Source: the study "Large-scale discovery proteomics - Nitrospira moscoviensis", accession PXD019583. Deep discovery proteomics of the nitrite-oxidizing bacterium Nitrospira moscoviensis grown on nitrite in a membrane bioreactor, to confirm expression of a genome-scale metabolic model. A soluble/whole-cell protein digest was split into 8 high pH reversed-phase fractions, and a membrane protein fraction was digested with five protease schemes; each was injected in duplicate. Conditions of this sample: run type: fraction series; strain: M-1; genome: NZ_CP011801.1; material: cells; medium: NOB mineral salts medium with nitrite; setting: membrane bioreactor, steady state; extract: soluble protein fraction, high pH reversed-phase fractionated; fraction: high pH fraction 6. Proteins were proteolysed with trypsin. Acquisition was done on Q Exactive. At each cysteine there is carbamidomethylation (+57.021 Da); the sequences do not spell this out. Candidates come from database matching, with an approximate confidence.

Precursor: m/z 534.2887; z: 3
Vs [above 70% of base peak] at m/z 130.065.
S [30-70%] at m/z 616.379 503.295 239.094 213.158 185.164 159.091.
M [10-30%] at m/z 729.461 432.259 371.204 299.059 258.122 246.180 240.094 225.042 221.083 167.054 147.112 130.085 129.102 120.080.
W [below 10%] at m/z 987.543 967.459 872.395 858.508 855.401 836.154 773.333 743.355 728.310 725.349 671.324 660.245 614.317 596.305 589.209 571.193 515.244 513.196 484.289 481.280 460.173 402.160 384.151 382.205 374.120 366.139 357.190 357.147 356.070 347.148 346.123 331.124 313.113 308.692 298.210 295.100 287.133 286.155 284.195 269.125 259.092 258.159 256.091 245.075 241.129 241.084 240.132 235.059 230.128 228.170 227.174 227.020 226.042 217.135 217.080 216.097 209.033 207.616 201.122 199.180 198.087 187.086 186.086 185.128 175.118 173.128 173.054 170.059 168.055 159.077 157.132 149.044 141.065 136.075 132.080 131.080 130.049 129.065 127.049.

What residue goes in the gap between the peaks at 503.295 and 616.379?
gap=113.084; residue=leucine or isoleucine (L/I); residue mass=113.084

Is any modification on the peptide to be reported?
No modifications to list.

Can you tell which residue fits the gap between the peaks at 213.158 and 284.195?
They sit 71.037 apart, and that matches alanine (A) (residue mass 71.037).

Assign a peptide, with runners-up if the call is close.
VLAGGTDEELLAWVK - 99%

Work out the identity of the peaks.
129.102,y1-H2O+
130.085,y1-NH3+
147.112,y1+
159.091,imm(W)
185.164,a2+
186.086,int. AGG
198.087,int. GGT-H2O
213.158,b2+
216.097,int. GGT
228.170,y2-H2O+
246.180,y2+
284.195,b3+
287.133,int. AGGT
298.210,int. LLA
308.692,y5++
331.124,int. GGTD
346.123,int. TDE
357.190,int. AWV
371.204,int. LAW
374.120,int. DEE
432.259,y3+
481.280,b6-H2O+
484.289,int. LLAW
503.295,y4+
596.305,b7-H2O+
614.317,b7+
616.379,y5+
725.349,b8-H2O+
729.461,y6+
743.355,b8+
858.508,y7+
872.395,b9+
967.459,b10-H2O+
987.543,y8+

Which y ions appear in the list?
y1, y2, y3, y4, y5, y6, y7 and y8.